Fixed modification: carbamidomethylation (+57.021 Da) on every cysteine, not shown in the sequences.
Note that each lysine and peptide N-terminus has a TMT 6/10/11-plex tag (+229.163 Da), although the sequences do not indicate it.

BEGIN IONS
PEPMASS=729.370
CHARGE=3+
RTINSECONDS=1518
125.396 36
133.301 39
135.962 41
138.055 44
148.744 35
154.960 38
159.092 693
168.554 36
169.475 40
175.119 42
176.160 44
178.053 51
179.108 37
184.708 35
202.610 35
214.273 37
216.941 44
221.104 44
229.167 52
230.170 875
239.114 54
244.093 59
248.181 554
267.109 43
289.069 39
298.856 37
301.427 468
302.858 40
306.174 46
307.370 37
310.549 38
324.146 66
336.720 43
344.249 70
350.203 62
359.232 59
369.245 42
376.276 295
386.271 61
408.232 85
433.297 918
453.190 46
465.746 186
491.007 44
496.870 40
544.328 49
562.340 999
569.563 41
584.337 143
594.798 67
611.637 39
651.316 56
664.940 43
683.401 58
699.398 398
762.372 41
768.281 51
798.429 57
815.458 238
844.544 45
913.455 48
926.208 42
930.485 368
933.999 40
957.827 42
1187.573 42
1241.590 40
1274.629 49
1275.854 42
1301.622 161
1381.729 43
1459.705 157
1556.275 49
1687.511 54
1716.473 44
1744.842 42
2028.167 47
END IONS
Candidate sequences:
#1 RSAGVDDQENWHEGK - 99%
Modified residues: only the fixed ones
Formula: C87[13C]8H146N26[15N]2O31
Calculated mass: 2185.0918 Da
Share of listed intensity explained: 64%
Protein match: Cytosol aminopeptidase (Lap3, Q9CPY7)
Organism: Mus musculus
Stretches of unproven order: S2-D6, Q8-N10
Assignments:
ion	m/z
y1	376.276
y2	433.297
y3	562.340
y4	699.398
y4 2+	350.203
b1	386.271
b6	815.458
b6 2+	408.232
b7	930.485
b7 2+	465.746
b10	1301.622
b10 2+	651.316
y3-H2O	544.328
b4-NH3	584.337
b5-NH3	683.401
b6-NH3	798.429
b7-NH3	913.455
HE-CO internal	239.114
DQ internal	244.093
HE internal	267.109
WH internal	324.146
WHE internal	453.190
imm W	159.092
tag ion	230.170

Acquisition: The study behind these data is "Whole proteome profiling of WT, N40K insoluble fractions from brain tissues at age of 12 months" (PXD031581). Material from Mus musculus was analysed. Recorded for this sample: run type: fraction series; material: hippocampus; time: 12 months of age; extract: RIPA-insoluble fraction (8 M urea, 2% SDS); tmt mix: wild type and N40K transgenic; fraction: 25. The enzyme used for digestion was trypsin. Instrument: Q Exactive HF; fragmentation: HCD.